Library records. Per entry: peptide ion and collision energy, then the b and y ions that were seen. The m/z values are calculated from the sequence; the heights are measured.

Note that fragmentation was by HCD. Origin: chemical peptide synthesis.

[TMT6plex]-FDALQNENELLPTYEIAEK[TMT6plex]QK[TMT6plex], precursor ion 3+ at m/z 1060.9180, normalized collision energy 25
376.276; I=200 "y1"
377.239; I=90 "b1"
431.300; I=230 "y3++"
492.266; I=420 "b2"
504.334; I=180 "y2"
531.340; I=90 "y5++"
563.303; I=170 "b3"
587.882; I=130 "y6++"
652.403; I=60 "y7++"
676.387; I=240 "b4"
733.935; I=40 "y8++"
804.445; I=300 "b5"
832.985; I=1000 "y10++"
861.592; I=80 "y3"
889.527; I=300 "y11++"
918.488; I=120 "b6"
946.069; I=170 "y12++"
990.635; I=130 "y4"
1010.590; I=50 "y13++"
1047.531; I=230 "b7"
1067.612; I=110 "y14++"
1132.133; I=80 "y15++"
1174.756; I=130 "y6"
1189.154; I=160 "y16++"
1253.184; I=120 "y17++"
1290.616; I=250 "b9"
1303.799; I=110 "y7"
1309.726; I=70 "y18++"
1339.210; I=100 "b19++"
1345.244; I=260 "y19++"
1402.758; I=90 "y20++"
1403.239; I=160 "b20++"
1403.700; I=350 "b10"
1466.862; I=50 "y8"
1516.785; I=400 "b11"
1664.962; I=400 "y10"

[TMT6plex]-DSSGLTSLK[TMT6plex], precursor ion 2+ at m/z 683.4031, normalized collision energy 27
345.197; I=1000 "b1"
376.276; I=960 "y1"
432.229; I=240 "b2"
489.360; I=160 "y2"
519.261; I=310 "b3"
576.283; I=210 "b4"
576.392; I=330 "y3"
677.440; I=630 "y4"
689.367; I=410 "b5"
847.545; I=290 "y6"
877.446; I=170 "b7"
934.577; I=190 "y7"
990.531; I=260 "b8"
1021.609; I=550 "y8"

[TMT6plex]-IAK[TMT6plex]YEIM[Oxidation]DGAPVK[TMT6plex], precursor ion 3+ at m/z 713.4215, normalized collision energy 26
286.702; I=50 "y3++"
322.221; I=10 "y4++"
343.254; I=100 "b1"
376.276; I=140 "y1"
386.278; I=60 "b3++"
414.291; I=20 "b2"
467.810; I=50 "b4++"
475.344; I=20 "y2"
481.763; I=40 "y7++"
532.331; I=270 "b5++"
538.305; I=20 "y8++"
572.397; I=390 "y3"
588.873; I=250 "b6++"
643.434; I=50 "y4"
662.391; I=250 "b7++"
700.456; I=990 "y5"
719.904; I=1000 "b8++"
748.415; I=70 "b9++"
783.934; I=140 "b10++"
815.482; I=140 "y6"
881.994; I=30 "b12++"
898.505; I=80 "y12++"
962.518; I=50 "y7"

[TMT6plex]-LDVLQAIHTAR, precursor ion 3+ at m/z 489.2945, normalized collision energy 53
175.119; I=160 "y1"
242.635; I=20 "y4++"
246.156; I=50 "y2"
343.254; I=110 "b1"
347.204; I=80 "y3"
458.281; I=1000 "b2"
484.263; I=50 "y4"
557.350; I=200 "b3"
597.347; I=10 "y5"
668.384; I=10 "y6"
670.434; I=50 "b4"
798.492; I=10 "b5"

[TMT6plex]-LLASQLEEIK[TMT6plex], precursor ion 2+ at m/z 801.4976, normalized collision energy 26
343.254; I=1000 "b1"
376.276; I=890 "y1"
456.338; I=830 "b2"
489.360; I=530 "y2"
527.375; I=690 "b3"
614.407; I=310 "b4"
618.402; I=440 "y3"
630.374; I=20 "y9++"
742.466; I=440 "b5"
747.445; I=420 "y4"

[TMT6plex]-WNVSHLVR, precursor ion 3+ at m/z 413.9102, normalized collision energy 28
175.119; I=180 "y1"
262.669; I=440 "y4++"
274.187; I=210 "y2"
306.185; I=190 "y5++"
355.719; I=20 "y6++"
387.271; I=680 "y3"
412.741; I=10 "y7++"
416.250; I=110 "b1"
427.230; I=120 "b5++"
483.772; I=30 "b6++"
524.330; I=630 "y4"
530.292; I=1000 "b2"
533.306; I=10 "b7++"
611.362; I=380 "y5"
629.361; I=280 "b3"
710.431; I=20 "y6"
716.393; I=220 "b4"
824.474; I=30 "y7"
853.452; I=10 "b5"

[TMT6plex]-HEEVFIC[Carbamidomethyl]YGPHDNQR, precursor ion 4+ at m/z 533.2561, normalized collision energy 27
175.119; I=20 "y1"
184.118; I=30 "b1++"
248.639; I=160 "b2++"
303.178; I=10 "y2"
313.161; I=950 "b3++"
335.157; I=30 "y5++"
362.695; I=620 "b4++"
367.229; I=260 "b1"
382.830; I=40 "y9+++"
383.683; I=90 "y6++"
412.194; I=140 "y7++"
417.220; I=90 "y3"
420.524; I=70 "y10+++"
436.229; I=160 "b5++"
469.547; I=120 "y11+++"
492.771; I=30 "b6++"
493.726; I=260 "y8++"
496.272; I=110 "b2"
502.570; I=20 "y12+++"
532.247; I=90 "y4"
572.787; I=20 "b7++"
573.741; I=1000 "y9++"
625.314; I=520 "b3"
630.283; I=810 "y10++"
669.306; I=40 "y5"
703.817; I=790 "y11++"
724.383; I=370 "b4"
753.351; I=180 "y12++"
766.359; I=120 "y6"
817.873; I=30 "y13++"
823.381; I=180 "y7"
871.451; I=140 "b5"
984.535; I=20 "b6"
986.444; I=80 "y8"
1146.474; I=40 "y9"

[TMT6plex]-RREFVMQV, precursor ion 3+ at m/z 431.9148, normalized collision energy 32
118.086; I=240 "y1"
271.690; I=140 "b2++"
336.211; I=90 "b3++"
386.271; I=30 "b1"
409.745; I=290 "b4++"
459.280; I=680 "b5++"
524.800; I=1000 "b6++"
588.829; I=430 "b7++"
917.552; I=30 "b5"

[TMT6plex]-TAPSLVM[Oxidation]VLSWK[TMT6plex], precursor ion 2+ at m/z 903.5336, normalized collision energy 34
331.218; I=390 "b1"
376.276; I=380 "y1"
402.255; I=1000 "b2"
499.308; I=30 "b3"
562.355; I=290 "y2"
586.340; I=80 "b4"
649.387; I=430 "y3"
699.424; I=250 "b5"
702.910; I=80 "y10++"
738.428; I=50 "y11++"
762.471; I=240 "y4"
798.492; I=300 "b6"
861.540; I=140 "y5"
1008.575; I=70 "y6"
1044.596; I=90 "b8"
1107.643; I=40 "y7"
1157.680; I=60 "b9"
1244.712; I=40 "b10"
1404.812; I=110 "y10"
1475.849; I=30 "y11"